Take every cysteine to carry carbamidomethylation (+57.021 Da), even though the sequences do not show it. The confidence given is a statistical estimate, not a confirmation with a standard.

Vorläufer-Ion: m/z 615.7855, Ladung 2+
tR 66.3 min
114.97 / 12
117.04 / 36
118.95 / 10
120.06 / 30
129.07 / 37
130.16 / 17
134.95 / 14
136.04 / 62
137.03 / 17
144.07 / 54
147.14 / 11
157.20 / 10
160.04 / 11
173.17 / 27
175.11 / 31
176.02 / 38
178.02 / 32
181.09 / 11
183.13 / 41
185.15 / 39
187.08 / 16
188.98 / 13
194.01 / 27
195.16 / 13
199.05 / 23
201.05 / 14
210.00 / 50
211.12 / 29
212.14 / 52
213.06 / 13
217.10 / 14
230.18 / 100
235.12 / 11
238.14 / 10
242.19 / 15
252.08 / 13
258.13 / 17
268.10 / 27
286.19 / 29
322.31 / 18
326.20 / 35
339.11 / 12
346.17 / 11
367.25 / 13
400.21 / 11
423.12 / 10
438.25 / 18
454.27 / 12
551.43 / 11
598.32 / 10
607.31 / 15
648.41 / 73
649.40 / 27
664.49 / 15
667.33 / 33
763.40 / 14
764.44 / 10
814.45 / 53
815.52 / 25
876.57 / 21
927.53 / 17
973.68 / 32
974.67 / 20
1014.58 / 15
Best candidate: DTSLFSEEFR (99%)
PTMs: none
Chemical formula: C54H79N13O20
Precursor error: +0.0 ppm
Share of listed intensity explained: 20%
Measured neutral mass: 1229.556 Da
Peaks accounted for: 120.06: F immonium | 157.20: y1-H2O | 175.11: y1 | 188.98: a2 | 199.05: b2-H2O | 217.10: b2 | 286.19: b3-H2O | 322.31: y2 | 667.33: y5 | 814.45: y6 | 815.52: y6+i | 927.53: y7 | 1014.58: y8

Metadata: For digestion, trypsin was used. Peptides were fragmented with HCD. Fragments were measured at unit resolution, so match them within 0.5 m/z.